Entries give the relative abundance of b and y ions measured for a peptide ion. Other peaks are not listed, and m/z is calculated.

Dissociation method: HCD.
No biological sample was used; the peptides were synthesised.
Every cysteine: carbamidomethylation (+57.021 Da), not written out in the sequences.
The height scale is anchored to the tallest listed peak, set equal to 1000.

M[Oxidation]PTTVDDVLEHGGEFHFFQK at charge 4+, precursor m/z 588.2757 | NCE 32
<147.113, 366> (y1+), <245.095, 411> (b2+), <275.171, 189> (y2+), <353.687, 198> (y5++), <411.865, 412> (y10+++), <422.240, 289> (y3+), <427.221, 300> (y6++), <492.574, 362> (y12+++), <525.597, 271> (y13+++), <548.764, 360> (y9++),
<563.939, 177> (y14+++), <569.308, 600> (y4+), <602.281, 467> (y15+++), <617.294, 1000> (y10++), <635.304, 126> (y16+++), <681.815, 474> (y11++), <706.367, 134> (y5+), <735.020, 148> (y19+++), <738.357, 555> (y12++), <776.313, 318> (b7+),
<787.891, 220> (y13++), <845.405, 194> (y14++), <875.382, 136> (b8+), <891.394, 114> (b16++), <902.918, 823> (y15++), <952.452, 476> (y16++), <1002.976, 317> (y17++), <1053.500, 125> (y18++), <1096.521, 340> (y9+)

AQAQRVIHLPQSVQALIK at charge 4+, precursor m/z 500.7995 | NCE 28
<147.113, 750> (y1+), <200.103, 354> (b2+), <260.197, 477> (y2+), <373.281, 139> (y3+), <444.318, 461> (y4+), <452.759, 251> (b8++), <492.298, 654> (y9++), <509.301, 428> (b9++), <557.828, 87> (b10++), <572.377, 802> (y5+),
<601.032, 495> (y16+++), <621.857, 737> (b11++), <665.373, 1000> (b12++), <714.907, 281> (b13++), <758.477, 127> (y7+), <814.455, 106> (b15++), <983.588, 127> (y9+), <1017.595, 486> (b9+)

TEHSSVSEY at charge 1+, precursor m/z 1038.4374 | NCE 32
<368.156, 1000> (b3+), <455.188, 738> (b4+), <542.221, 599> (b5+), <641.289, 448> (b6+), <728.321, 251> (b7+), <808.347, 402> (y7+), <857.364, 252> (b8+)

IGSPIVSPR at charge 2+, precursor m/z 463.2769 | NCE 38
<171.113, 231> (b2+), <175.119, 113> (y1+), <258.145, 46> (b3+), <272.172, 83> (y2+), <286.182, 2> (y5++), <334.708, 186> (y6++), <355.198, 30> (b4+), <359.204, 270> (y3+), <378.224, 8> (y7++), <458.272, 1000> (y4+),
<571.356, 485> (y5+), <668.409, 430> (y6+), <755.441, 72> (y7+), <812.462, 364> (y8+)

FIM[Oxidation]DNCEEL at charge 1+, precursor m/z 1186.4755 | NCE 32
<261.160, 621> (b2+), <408.195, 1000> (b3+), <523.222, 773> (b4+), <637.265, 824> (b5+), <779.288, 240> (y6+), <926.323, 221> (y7+)

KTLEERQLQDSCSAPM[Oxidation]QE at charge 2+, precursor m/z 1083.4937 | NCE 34
<230.150, 13> (b2+), <276.119, 129> (y2+), <343.234, 8> (b3+), <423.154, 145> (y3+), <472.277, 18> (b4+), <520.207, 1000> (y4+), <563.814, 7> (b9++), <591.244, 79> (y5+), <601.319, 9> (b5+), <621.328, 18> (b10++),
<664.844, 9> (b11++), <744.859, 17> (b12++), <757.420, 41> (b6+), <788.375, 21> (b13++), <823.894, 77> (b14++), <838.307, 7> (y7+), <872.420, 30> (b15++), <885.479, 31> (b7+), <925.339, 11> (y8+), <945.938, 20> (b16++),
<998.563, 71> (b8+), <1009.967, 10> (b17++), <1126.621, 68> (b9+), <1241.648, 116> (b10+), <1328.680, 17> (b11+), <1488.711, 7> (b12+), <1575.743, 10> (b13+), <1646.780, 29> (b14+)